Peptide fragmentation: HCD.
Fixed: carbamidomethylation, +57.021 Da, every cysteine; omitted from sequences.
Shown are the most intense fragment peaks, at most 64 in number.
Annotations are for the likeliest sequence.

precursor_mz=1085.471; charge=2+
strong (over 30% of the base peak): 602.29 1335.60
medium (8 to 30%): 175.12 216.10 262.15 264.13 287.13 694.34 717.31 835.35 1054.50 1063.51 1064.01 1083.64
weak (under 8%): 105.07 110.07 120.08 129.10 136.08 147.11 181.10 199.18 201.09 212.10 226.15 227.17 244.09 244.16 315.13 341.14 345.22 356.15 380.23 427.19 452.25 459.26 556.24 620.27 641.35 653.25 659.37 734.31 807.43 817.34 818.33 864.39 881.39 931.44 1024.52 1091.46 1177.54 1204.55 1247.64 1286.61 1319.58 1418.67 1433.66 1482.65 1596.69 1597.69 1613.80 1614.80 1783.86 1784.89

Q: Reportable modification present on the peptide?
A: None.

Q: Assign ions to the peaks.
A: 602.29 y5, 1335.60 y11, 216.10 b2, 717.31 y6, 287.13 b3, 262.15 y2, 175.12 y1, 835.35 b8, 1091.46 y9, 931.44 y8, 1482.65 y12, 120.08 imm F, 817.34 b8-H2O, 315.13 AEN internal, 341.14 PNE internal, 212.10 PN internal, 201.09 AE internal, 356.15 b4-H2O, 1597.69 y13 iso1, 734.31 PFCTID internal, 427.19 b5-H2O, 556.24 b6-H2O, 1596.69 y13, 244.09 EN internal, 818.33 b8-NH3

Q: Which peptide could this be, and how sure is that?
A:
1) SQASAENFPFCTIDPNESR 90%

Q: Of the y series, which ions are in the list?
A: y1, y2, y5, y6, y8, y9, y11, y12 and y13.

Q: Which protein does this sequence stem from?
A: Obg-like ATPase 1 (OLA1, Q9NTK5), residues 45 to 63.

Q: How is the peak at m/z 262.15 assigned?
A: m/z: 262.15 | Ion: y2 | Description: the last 2 residues (SR), charge 1+